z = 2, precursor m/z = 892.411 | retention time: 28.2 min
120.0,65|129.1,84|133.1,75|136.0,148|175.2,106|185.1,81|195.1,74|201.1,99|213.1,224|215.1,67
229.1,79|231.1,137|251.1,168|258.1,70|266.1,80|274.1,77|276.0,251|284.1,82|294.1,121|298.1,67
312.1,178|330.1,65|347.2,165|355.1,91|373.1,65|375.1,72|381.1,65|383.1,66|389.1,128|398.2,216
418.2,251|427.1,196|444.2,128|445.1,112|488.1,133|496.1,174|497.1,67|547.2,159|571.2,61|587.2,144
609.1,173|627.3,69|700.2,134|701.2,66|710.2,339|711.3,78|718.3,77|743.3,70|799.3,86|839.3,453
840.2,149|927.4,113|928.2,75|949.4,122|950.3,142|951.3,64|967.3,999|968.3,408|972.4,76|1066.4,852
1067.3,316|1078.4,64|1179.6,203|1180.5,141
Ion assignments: 175.2 -> y1, 276.0 -> y2, 347.2 -> y3, 418.2 -> y4, 547.2 -> y5, 710.2 -> y6, 839.3 -> y7, 967.3 -> y8, 1066.4 -> y9, 1179.6 -> y10, 231.1 -> b2, 445.1 -> b4, 718.3 -> b6, 258.1 -> y2-H2O, 949.4 -> y8-H2O, 950.3 -> y8-NH3, 213.1 -> b2-H2O, 312.1 -> b3-H2O, 427.1 -> b4-H2O, 587.2 -> b5-H2O, 700.2 -> b6-H2O, 799.3 -> b7-H2O, 927.4 -> b8-H2O, 136.0 -> Imm-Y, 711.3 -> y6+i, 840.2 -> y7+i, 928.2 -> b8-H2O+i, 951.3 -> y8-NH3+i, 968.3 -> y8+i, 1067.3 -> y9+i, 1180.5 -> y10+i
Likeliest peptide: ETVDC[+57.0215]LVQEYEAATR
Confidence: very high
Calculated monoisotopic mass: 1782.8094 Da
Matched intensity: 69%
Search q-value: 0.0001
Species: Drosophila melanogaster
Observed mass: 1782.807 Da
Residues whose order the peaks leave open: E1-T2, V3-D4

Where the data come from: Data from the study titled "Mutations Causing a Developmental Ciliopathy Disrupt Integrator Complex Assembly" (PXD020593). Species in the dataset: Drosophila melanogaster and Homo sapiens. Experimental condition: strain: S2. Protein cleavage by trypsin. MS used: Orbitrap Fusion. Fragments were measured at unit resolution, so match them within 0.5 m/z.